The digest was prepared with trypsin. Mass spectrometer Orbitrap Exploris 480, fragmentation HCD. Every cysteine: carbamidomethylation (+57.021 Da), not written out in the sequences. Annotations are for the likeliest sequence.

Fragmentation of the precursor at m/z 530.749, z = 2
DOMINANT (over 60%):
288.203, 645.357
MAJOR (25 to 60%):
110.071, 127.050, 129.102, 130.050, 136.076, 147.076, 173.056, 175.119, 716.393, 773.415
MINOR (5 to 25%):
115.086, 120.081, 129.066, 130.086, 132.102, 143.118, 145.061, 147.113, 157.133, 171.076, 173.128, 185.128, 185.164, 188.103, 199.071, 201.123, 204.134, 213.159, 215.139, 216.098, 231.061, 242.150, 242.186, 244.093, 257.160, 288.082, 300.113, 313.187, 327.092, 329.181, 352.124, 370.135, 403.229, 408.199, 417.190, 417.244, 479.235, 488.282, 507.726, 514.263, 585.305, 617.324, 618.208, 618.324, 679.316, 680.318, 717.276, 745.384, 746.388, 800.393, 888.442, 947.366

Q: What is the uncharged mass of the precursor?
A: The calculation (m/z − 1.00728) × 2 returns 1059.483 Da.

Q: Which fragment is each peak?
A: 145.061 -> a2, 173.056 -> b2, 175.119 -> y1, 242.150 -> int. GAL, 244.093 -> int. DGA, 288.082 -> b3, 288.203 -> y2, 327.092 -> b4-H2O, 403.229 -> y3, 514.263 -> y4-H2O, 645.357 -> y5, 716.393 -> y6, 773.415 -> y7, 888.442 -> y8

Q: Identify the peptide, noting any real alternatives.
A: {"GDDGALEDIR": 0.99}

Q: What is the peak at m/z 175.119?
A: The peak at m/z 175.119 belongs to y1, i.e. the last residue (R), charge 1+.

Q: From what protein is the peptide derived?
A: Hexokinase-2 (HKDC1, A0AAA9SJ94), residues 265 to 274; the same sequence is also encoded elsewhere (other genes: 1).